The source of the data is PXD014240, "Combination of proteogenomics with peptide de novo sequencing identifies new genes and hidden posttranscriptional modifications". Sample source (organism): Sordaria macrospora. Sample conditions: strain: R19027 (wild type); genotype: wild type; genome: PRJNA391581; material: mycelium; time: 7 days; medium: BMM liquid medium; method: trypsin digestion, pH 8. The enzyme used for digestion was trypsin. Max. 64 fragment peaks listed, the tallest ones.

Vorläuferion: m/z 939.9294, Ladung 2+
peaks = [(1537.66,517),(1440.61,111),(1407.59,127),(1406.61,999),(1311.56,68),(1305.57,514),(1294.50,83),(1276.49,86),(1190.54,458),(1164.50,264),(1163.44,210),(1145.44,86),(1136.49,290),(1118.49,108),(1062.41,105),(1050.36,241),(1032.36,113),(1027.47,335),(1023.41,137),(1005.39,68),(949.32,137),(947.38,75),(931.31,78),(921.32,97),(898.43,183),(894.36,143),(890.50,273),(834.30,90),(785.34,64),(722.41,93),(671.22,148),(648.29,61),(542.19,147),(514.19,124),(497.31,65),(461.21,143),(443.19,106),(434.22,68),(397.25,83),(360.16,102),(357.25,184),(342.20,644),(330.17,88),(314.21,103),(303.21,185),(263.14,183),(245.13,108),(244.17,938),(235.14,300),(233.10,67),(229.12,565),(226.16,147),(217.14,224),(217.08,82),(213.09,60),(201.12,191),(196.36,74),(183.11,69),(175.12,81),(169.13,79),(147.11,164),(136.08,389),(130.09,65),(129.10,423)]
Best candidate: IDIMTDYEN[Ammonia-loss]EWEIPK - 0.70; or something else - 0.30
Precursor neutral mass: 1877.844 Da
Matched peaks:
mz,ion
1406.61,y11
244.17,y2
342.20,b3
229.12,b2
1537.66,y12
1305.57,y10
1190.54,y9
129.10,y1-H2O
136.08,immonium Y
1027.47,y8
217.14,IM-CO internal
201.12,a2
357.25,y3
898.43,y7
147.11,y1
226.16,y2-H2O
542.19,EN[Ammonia-loss]EW internal
461.21,DIMT internal
245.13,IM internal
314.21,a3
360.16,DIM internal
217.08,TD internal
233.10,MT internal
130.09,y1-NH3